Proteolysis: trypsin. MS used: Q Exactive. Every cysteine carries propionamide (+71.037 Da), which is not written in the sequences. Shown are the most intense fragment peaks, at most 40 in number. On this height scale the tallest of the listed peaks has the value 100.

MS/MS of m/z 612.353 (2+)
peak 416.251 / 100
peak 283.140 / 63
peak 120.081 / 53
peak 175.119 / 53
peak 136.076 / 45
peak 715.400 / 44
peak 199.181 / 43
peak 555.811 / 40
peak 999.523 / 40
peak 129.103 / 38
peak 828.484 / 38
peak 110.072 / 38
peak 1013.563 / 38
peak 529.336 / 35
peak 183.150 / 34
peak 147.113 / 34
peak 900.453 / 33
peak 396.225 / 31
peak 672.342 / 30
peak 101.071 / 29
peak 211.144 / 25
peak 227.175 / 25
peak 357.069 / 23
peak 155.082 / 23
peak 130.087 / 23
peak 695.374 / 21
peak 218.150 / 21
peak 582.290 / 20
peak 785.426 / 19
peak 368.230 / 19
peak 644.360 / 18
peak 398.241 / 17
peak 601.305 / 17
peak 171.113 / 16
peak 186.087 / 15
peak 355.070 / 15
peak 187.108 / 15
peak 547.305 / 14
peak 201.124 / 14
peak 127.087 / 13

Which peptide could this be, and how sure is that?
LPGQLADIPTAK, confident

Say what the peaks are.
{"147.113": "y1 +K", "218.150": "y2 +A", "416.251": "y4 +PT", "529.336": "y5 +I", "644.360": "y6 +D", "715.400": "y7 +A", "828.484": "y8 +L", "1013.563": "y10 +GQ", "555.811": "y11++ +P", "211.144": "b2 +LP", "396.225": "b4 +GQ", "695.374": "b7 +LAD", "129.103": "y1-H2O", "130.087": "y1-NH3", "201.124": "y2-NH3", "398.241": "y4-H2O", "547.305": "y11-NH3++", "183.150": "a2", "368.230": "a4", "127.087": "PG-CO internal", "155.082": "PG internal", "186.087": "GQ internal", "283.140": "PGQ internal", "582.290": "PGQLAD internal", "101.071": "imm. Q"}

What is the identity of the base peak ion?
m/z 416.251 is y4: the last 4 residues (PTAK), charge 1+.